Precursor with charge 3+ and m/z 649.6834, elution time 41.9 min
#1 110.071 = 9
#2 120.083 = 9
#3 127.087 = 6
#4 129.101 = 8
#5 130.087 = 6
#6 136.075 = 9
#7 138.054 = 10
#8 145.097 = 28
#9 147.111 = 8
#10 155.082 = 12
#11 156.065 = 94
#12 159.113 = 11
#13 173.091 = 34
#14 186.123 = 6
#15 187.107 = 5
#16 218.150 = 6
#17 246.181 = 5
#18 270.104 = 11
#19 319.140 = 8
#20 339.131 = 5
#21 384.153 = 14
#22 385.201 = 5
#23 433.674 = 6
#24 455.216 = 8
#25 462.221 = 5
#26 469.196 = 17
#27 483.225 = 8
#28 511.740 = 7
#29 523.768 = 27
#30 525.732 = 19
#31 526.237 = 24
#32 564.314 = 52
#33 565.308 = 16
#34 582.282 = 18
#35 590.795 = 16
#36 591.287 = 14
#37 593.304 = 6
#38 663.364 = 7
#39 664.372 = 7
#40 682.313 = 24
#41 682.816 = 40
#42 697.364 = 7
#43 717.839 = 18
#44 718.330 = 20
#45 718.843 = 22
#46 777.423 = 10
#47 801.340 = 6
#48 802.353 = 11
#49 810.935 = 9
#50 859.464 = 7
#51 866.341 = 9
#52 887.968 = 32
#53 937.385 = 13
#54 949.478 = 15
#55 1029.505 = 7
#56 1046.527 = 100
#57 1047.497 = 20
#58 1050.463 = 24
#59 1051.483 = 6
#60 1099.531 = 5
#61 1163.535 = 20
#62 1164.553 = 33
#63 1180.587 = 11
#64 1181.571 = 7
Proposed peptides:
1) TAGPNLTVRGYELIDEAK (about even)
2) TAGPNLTVRGYEIIDEAK (about even)
Mass alone cannot separate the I and L versions.
Precursor neutral mass: 1946.028 Da
What each peak is for the leading candidate:
- 147.111: y1
- 218.150: y2
- 462.221: y4
- 697.364: y12^2+
- 810.935: y14^2+
- 859.464: y15^2+
- 887.968: y16^2+
- 173.091: b2
- 129.101: y1-H2O
- 130.087: y1-NH3
- 155.082: b2-H2O
- 145.097: a2
- 136.075: Imm-Y

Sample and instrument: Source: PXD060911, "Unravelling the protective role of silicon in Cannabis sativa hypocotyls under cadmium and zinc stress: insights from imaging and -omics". The sample was taken from Cannabis sativa. Sample details: material: hypocotyl; treatment: cadmium + silicon. The sample was digested using trypsin. MS instrument: TripleTOF 6600 | fragmentation: CID.